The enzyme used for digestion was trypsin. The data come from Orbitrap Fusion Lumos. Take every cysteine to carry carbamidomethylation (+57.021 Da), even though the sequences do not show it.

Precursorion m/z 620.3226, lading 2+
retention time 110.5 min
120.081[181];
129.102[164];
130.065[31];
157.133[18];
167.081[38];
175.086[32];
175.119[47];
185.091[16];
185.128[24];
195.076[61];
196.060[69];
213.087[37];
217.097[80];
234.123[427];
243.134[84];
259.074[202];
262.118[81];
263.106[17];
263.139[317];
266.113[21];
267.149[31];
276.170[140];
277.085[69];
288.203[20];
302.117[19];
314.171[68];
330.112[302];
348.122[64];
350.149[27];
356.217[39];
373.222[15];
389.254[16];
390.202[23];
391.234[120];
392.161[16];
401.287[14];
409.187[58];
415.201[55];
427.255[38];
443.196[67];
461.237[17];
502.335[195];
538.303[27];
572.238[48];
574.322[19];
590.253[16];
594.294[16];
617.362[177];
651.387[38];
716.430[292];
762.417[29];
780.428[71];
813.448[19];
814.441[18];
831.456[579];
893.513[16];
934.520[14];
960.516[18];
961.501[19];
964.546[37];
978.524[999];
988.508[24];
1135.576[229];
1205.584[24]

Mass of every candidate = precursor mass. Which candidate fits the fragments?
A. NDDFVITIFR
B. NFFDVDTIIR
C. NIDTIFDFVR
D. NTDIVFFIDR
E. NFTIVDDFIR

B, peptide NFFDVDTIIR. Ion types: b and y; matched: 1 for A, 10 for B, 1 for C, 1 for D and 4 for E.

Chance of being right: 0.99
Fragment annotation:
175.119 y1
288.203 y2
401.287 y3
502.335 y4
617.362 y5
716.430 y6
831.456 y7
978.524 y8
262.118 b2
409.187 b3
813.448 y7-H2O
960.516 y8-H2O
961.501 y8-NH3
392.161 b3-NH3
234.123 a2
120.081 imm F